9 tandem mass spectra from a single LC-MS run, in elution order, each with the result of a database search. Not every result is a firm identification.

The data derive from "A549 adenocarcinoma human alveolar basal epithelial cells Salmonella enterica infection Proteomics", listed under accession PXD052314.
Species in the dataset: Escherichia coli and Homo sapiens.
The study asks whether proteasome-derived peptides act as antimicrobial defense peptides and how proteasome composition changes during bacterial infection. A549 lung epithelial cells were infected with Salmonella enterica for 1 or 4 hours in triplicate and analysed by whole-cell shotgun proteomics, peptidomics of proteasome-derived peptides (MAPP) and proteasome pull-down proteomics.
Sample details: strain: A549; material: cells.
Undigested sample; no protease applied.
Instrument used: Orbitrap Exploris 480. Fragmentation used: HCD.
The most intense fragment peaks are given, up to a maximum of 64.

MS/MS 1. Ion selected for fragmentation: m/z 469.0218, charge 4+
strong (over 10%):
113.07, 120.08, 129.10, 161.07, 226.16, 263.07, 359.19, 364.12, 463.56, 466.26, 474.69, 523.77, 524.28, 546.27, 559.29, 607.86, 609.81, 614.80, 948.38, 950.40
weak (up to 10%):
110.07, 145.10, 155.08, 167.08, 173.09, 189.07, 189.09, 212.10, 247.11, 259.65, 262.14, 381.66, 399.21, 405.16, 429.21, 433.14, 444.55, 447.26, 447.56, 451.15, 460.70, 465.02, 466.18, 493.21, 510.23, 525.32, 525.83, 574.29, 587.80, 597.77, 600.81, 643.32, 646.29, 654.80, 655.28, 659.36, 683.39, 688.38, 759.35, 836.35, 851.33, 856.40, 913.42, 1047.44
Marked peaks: 447.26 is y4+, 683.39 is y6+ +HV, 607.86 is y10++, 399.21 is b3+ +NRQ, 546.27 is b4+ +F, 659.36 is b5+ +L, 129.10 is y1-H2O+, 525.32 is y9-H2O++, 110.07 is H immonium, 120.08 is F immonium
What it could be:
1. NRQFLFQKKHVGRSK (confidence 0.90)
Species: Homo sapiens
Precursor neutral mass: 1872.058 Da
Probably co-isolated: PNSGHGPDGEVPKD, 3+, precursor 469.22. Ions: 212.10 is b2+, 262.14 is y2+, 359.19 is y3+, 493.21 is b5+, 759.35 is y7+, 856.40 is y8+, 913.42 is y9+, 948.38 is b10+, 1047.44 is b11+

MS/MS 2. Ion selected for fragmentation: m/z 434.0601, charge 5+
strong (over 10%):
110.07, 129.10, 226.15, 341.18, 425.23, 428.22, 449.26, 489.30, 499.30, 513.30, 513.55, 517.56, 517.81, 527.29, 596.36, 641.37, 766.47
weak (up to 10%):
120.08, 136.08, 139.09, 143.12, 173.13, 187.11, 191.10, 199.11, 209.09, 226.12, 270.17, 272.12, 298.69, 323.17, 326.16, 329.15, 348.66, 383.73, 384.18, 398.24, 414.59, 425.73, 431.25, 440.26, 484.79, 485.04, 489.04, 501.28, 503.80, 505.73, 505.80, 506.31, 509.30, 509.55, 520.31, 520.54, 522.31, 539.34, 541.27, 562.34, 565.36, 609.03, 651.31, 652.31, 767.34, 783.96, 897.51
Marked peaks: 539.34 is y4+, 270.17 is y4++, 596.36 is y5+ +G, 298.69 is y5++, 766.47 is y7+ +GI, 383.73 is y7++, 897.51 is y8+ +M, 449.26 is y8++, 505.80 is y9++ +I, 562.34 is y10++ +L, 609.03 is y16+++, 522.31 is b9++, 129.10 is y1-H2O+, 513.30 is b9-H2O++, 110.07 is H immonium
What it could be:
1. VNKMKKEGKLIMGIGHRVK (confidence 0.90)
Species: Homo sapiens
Precursor neutral mass: 2165.264 Da

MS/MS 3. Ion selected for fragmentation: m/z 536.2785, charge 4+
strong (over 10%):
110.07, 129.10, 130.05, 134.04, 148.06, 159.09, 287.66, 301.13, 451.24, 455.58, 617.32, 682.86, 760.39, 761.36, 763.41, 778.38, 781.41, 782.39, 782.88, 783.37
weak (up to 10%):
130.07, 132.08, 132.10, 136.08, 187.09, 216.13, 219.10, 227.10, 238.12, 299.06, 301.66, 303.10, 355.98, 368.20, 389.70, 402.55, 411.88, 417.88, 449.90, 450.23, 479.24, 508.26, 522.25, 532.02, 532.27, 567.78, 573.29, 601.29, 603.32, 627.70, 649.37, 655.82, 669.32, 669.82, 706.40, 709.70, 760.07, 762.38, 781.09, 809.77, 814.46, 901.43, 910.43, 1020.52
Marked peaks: 132.10 is y1+ +L, 649.37 is y5+, 763.41 is y6+ +N, 682.86 is y11++, 455.58 is y11+++, 778.38 is b6+, 389.70 is b6++, 573.29 is b9++ +PRN, 761.36 is b6-NH3+, 532.02 is precursor-NH3++++, 368.20 is internal-PRN, 110.07 is H immonium, 136.08 is Y immonium, 532.27 is precursor-NH3++++ M+1
What it could be:
1. RYKSQDPRNPHNDRFVL (confidence 0.90)
Species: Homo sapiens
Precursor neutral mass: 2141.085 Da

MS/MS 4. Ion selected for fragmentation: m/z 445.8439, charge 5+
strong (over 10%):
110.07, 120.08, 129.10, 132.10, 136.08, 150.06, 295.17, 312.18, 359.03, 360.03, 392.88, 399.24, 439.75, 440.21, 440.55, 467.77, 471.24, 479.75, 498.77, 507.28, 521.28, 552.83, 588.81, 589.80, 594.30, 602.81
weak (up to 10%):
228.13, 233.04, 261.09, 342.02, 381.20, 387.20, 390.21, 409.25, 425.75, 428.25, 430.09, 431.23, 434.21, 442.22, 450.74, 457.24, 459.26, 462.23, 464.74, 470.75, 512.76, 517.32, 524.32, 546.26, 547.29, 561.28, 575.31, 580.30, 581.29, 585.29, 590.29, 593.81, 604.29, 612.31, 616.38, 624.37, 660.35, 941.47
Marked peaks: 467.77 is y8++, 312.18 is y8+++, 552.83 is y10++ +GI, 479.75 is b8++, 561.28 is b9++ +Y, 589.80 is b10++ +G, 431.23 is b11+++ +I, 459.26 is y8-NH3++, 941.47 is b8-NH3+, 470.75 is b8-H2O++, 471.24 is b8-NH3++, 581.29 is b10-NH3++, 110.07 is H immonium, 136.08 is Y immonium
What it could be:
1. KLTRDETNYGIPQRALRGH (confidence 0.60)
2. something unlisted (confidence 0.40)
Precursor neutral mass: 2224.183 Da

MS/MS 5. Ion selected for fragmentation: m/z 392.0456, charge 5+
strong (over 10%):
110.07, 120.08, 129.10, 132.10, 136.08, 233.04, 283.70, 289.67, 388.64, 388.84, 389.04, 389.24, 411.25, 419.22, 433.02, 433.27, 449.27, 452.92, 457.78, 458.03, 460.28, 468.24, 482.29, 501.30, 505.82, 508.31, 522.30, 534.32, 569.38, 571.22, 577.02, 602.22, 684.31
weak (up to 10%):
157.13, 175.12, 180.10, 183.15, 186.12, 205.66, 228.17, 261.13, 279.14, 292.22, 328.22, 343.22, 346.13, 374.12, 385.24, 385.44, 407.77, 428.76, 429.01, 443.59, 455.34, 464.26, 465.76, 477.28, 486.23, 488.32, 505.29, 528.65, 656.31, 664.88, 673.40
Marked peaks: 175.12 is y1+ +R, 488.32 is y4+ +LVT, 407.77 is y7++ +IGR, 343.22 is y9+++ +GR, 411.25 is y11+++ +GF, 673.40 is y12++ +N, 449.27 is y12+++, 482.29 is y13+++ +V, 501.30 is y14+++ +G, 534.32 is y15+++ +V, 577.02 is y16+++ +K, 228.17 is b2+ +KV, 455.34 is b4+ +KV, 505.82 is y9-NH3++, 664.88 is y12-NH3++, 388.64 is precursor-NH3^5, 120.08 is F immonium, 388.84 is precursor-NH3^5 M+1, 389.04 is precursor-NH3^5 M+2, 389.24 is precursor-NH3^5 M+3
What it could be:
1. KVKVGVNGFGRIGRLVTR (confidence 0.99)
Species: Homo sapiens
Precursor neutral mass: 1955.192 Da

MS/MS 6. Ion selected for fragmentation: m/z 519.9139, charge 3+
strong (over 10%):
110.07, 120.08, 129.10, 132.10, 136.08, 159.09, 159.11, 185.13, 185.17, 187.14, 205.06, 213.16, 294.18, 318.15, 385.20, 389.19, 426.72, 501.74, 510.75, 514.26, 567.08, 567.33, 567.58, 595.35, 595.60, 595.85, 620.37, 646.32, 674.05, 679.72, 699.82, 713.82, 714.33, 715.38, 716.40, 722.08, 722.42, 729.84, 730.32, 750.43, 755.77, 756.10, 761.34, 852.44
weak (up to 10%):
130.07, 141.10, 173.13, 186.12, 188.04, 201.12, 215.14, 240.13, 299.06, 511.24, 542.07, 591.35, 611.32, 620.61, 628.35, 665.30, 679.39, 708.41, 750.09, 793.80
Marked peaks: 132.10 is y1+ +L, 646.32 is y6+, 761.34 is y7+ +D, 665.30 is y11++, 729.84 is y12++ +E, 514.26 is b4+, 611.32 is b5+ +P, 713.82 is b12++, 201.12 is a2+, 159.09 is W immonium
What it could be:
1. VEREPWDGRDGEL (confidence 0.90)
Species: Homo sapiens
Precursor neutral mass: 1556.720 Da

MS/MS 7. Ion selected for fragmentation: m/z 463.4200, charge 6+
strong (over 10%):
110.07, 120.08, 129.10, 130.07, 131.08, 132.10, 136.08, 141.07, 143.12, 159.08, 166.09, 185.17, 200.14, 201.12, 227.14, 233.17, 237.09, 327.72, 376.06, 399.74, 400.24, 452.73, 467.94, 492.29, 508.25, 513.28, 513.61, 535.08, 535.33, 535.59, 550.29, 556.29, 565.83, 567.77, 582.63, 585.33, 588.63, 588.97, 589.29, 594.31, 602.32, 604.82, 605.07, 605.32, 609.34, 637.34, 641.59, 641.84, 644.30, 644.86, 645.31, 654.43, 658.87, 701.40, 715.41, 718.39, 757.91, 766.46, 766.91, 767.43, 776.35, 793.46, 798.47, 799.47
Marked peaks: 166.09 is y1+ +F, 508.25 is y4+ +ARD, 645.31 is y5+ +H, 776.35 is y6+ +M, 452.73 is y7++ +K, 567.77 is y9++ +TE, 492.29 is b8-NH3++, 185.17 is a2+, 110.07 is H immonium, 120.08 is F immonium
What it could be:
1. VIFINTRRKVDWLTEKMHARDF (confidence 0.45)
2. VIFLNTRRKVDWLTEKMHARDF (confidence 0.45)
Precursor neutral mass: 2774.476 Da

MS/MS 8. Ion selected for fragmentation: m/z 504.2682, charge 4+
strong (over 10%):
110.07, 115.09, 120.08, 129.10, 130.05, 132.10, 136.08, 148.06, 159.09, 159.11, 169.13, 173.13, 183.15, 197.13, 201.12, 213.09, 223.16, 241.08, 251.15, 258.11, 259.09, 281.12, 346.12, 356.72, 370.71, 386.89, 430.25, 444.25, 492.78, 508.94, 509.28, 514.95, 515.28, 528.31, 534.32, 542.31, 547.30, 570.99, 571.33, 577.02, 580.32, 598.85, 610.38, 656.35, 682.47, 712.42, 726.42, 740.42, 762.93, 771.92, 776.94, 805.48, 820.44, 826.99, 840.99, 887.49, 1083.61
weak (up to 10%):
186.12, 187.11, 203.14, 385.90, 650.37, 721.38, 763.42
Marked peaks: 148.06 is y1+ +E, 251.15 is b2+ +HL, 740.42 is b6+, 370.71 is b6++, 887.49 is b7+ +F, 444.25 is b7++, 492.78 is b8++ +P, 1083.61 is b9+ +V, 542.31 is b9++, 598.85 is b10++ +L, 771.92 is b13++ +CKD, 514.95 is b13+++, 820.44 is b14++ +P, 547.30 is b14+++, 580.32 is b15+++ +V, 130.05 is y1-H2O+, 258.11 is y2-H2O+, 259.09 is y2-NH3+, 223.16 is a2+, 712.42 is a6+, 169.13 is internal-PV-CO, 197.13 is internal-PV, 213.09 is internal-DP, 656.35 is internal-PVLCKD, 110.07 is H immonium, 120.08 is F immonium, 136.08 is Y immonium, 515.28 is b13+++ M+1
What it could be:
1. HLYRGIFPVLCKDPVQE (confidence 0.99)
Species: Homo sapiens
Precursor neutral mass: 2013.044 Da

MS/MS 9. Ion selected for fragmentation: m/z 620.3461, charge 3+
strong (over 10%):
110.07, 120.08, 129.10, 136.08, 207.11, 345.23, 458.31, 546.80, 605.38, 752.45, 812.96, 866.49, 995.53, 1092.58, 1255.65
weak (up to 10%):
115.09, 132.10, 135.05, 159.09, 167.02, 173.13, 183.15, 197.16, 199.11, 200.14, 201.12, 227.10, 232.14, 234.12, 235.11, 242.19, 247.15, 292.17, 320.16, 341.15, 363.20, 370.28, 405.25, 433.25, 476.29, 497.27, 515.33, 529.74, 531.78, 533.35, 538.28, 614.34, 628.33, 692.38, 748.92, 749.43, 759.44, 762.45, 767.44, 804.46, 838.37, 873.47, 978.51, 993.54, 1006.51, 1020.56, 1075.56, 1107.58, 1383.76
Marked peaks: 232.14 is y2+ +RG, 345.23 is y3+ +L, 458.31 is y4+ +L, 605.38 is y5+ +F, 752.45 is y6+ +F, 866.49 is y7+ +N, 995.53 is y8+ +E, 1092.58 is y9+ +P, 546.80 is y9++, 1255.65 is y10+ +Y, 628.33 is y10++, 1383.76 is y11+ +K, 692.38 is y11++, 748.92 is y12++ +I, 812.96 is y13++ +K, 235.11 is b2+ +AY, 363.20 is b3+ +K, 476.29 is b4+ +I, 767.44 is b6+ +KY, 993.54 is b8+ +PE, 497.27 is b8++, 1107.58 is b9+ +N, 978.51 is y8-NH3+, 1075.56 is y9-NH3+, 538.28 is y9-NH3++, 207.11 is a2+, 614.34 is precursor-H2O+++, 199.11 is internal-PE-CO, 227.10 is internal-PE, 242.19 is internal-KI, 292.17 is internal-YK, 341.15 is internal-PEN, 370.28 is internal-KIK, 405.25 is internal-YKI, 533.35 is internal-YKIK, 120.08 is F immonium, 136.08 is Y immonium
What it could be:
1. AYKIKYPENFFLLRG (confidence 0.99)
Precursor neutral mass: 1858.016 Da